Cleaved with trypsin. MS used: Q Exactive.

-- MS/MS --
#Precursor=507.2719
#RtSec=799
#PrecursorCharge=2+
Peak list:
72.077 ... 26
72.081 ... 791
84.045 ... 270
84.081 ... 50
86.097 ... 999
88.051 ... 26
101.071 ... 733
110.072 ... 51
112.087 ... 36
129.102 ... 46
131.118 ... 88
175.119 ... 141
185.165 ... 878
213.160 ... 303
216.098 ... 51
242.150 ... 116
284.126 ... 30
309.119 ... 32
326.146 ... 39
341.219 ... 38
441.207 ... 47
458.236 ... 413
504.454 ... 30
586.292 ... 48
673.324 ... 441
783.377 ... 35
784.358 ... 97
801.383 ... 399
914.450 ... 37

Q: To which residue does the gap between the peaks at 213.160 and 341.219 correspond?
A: Gap: 128.059 | Match: glutamine (Q) | Residue mass: 128.059

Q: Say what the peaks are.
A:
| m/z | ion |
|---|---|
| 72.081 | imm. V |
| 84.045 | imm. E-H2O |
| 86.097 | imm. L/I |
| 101.071 | imm. Q |
| 112.087 | imm. R-NH3 |
| 175.119 | y1 |
| 185.165 | a2 |
| 213.160 | b2 |
| 216.098 | int(QS) |
| 242.150 | int(LQ) |
| 284.126 | int(PGE) |
| 341.219 | b3 |
| 441.207 | y4-NH3 |
| 458.236 | y4 |
| 586.292 | y5 |
| 673.324 | y6 |
| 783.377 | y7-H2O |
| 784.358 | y7-NH3 |
| 801.383 | y7 |

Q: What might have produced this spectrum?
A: VLQSQPGER
ID confidence: almost certain

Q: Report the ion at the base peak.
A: m/z 86.097, ion imm. L/I, the immonium ion of leucine or isoleucine.